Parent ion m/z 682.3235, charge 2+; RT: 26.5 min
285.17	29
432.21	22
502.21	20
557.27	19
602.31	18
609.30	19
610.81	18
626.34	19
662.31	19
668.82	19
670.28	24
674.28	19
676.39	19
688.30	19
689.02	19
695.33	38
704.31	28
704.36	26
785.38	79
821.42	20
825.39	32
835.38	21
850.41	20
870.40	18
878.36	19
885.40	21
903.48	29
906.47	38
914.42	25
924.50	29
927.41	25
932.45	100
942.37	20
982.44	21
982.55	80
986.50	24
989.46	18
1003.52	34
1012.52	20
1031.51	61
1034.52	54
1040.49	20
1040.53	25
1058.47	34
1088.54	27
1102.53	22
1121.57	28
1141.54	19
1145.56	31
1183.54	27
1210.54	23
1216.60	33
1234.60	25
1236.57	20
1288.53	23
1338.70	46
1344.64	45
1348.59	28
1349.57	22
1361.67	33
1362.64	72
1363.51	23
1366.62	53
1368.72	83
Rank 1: KEGQNLDFVGGAE
Chance of being right: 99%
Precursor mass error: -6.7 ppm | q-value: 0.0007 | Order not shown by the fragments: K1-N5, L6-D7
Identified fragments: 432.21 y5 | 557.27 b5 | 785.38 b7 | 914.42 b8-H2O | 932.45 b8 | 1003.52 a9 | 1031.51 b9 | 1088.54 b10 | 1145.56 b11 | 1216.60 b12

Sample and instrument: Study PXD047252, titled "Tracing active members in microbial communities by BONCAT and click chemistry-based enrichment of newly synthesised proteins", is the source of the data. Organisms in this study: Saccharomyces cerevisiae and Escherichia coli str. K-12 substr. W3110. The sample: extract: newly synthesised protein eluate (amino acid-blocked streptavidin beads). Cleavage enzyme: trypsin. The mass spectrometer was Bruker Daltonics timsTOF series.